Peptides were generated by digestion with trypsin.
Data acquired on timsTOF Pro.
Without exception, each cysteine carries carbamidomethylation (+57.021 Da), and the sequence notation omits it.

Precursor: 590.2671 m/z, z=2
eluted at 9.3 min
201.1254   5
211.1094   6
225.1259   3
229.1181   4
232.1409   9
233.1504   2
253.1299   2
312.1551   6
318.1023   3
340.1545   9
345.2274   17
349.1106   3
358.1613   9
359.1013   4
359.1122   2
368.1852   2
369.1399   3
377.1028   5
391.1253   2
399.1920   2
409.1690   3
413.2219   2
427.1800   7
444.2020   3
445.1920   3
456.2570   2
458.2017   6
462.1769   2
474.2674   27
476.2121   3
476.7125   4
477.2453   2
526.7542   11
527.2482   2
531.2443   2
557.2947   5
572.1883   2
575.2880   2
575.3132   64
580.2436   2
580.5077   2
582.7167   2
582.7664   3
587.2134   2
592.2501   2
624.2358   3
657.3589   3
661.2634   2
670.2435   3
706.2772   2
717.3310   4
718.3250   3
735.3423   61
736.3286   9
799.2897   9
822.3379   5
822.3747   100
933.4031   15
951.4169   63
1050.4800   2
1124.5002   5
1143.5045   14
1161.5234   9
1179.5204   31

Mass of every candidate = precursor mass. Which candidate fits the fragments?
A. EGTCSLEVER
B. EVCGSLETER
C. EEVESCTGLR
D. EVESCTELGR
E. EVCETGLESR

Option D.

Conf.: confident, 99%
Matched peaks: {"201.13": "a2", "211.11": "b2-H2O", "229.12": "b2", "232.14": "y2", "340.15": "b3-H2O", "345.23": "y3", "358.16": "b3", "391.13": "int(CTE)", "427.18": "b4-H2O", "445.19": "b4", "456.26": "y4-H2O", "474.27": "y4", "476.21": "y8 2+", "557.29": "y5-H2O", "575.31": "y5", "587.21": "b5-H2O", "706.28": "b6", "717.33": "y6-H2O", "718.33": "y6-NH3", "735.34": "y6", "822.37": "y7", "933.40": "y8-H2O", "951.42": "y8", "1050.48": "y9"}